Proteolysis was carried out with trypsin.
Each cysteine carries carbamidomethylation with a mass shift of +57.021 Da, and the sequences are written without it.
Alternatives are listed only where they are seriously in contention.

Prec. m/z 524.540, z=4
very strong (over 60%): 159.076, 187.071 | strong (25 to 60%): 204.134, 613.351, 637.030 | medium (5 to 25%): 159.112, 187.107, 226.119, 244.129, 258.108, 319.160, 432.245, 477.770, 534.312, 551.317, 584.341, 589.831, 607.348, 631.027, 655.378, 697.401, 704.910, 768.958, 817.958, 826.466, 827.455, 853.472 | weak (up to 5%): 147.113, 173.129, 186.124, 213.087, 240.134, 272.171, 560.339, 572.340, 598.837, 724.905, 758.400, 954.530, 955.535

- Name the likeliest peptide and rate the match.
  DAASVDKVLELKEHKLDGK (near certain)

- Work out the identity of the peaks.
  147.113 -> y1, 159.076 -> a2, 186.124 -> y2-H2O, 187.071 -> b2, 187.107 -> y2-NH3, 204.134 -> y2, 244.129 -> internal-DK, 258.108 -> b3, 319.160 -> y3, 432.245 -> y4, 477.770 -> y8++, 534.312 -> y9++, 551.317 -> y14+++, 560.339 -> y5, 584.341 -> y15+++, 589.831 -> y10-H2O++, 598.837 -> y10++, 613.351 -> y16+++, 637.030 -> y17+++, 655.378 -> y11++, 697.401 -> y6, 704.910 -> y12++, 768.958 -> y13++, 817.958 -> y14-NH3++, 826.466 -> y14++, 954.530 -> y8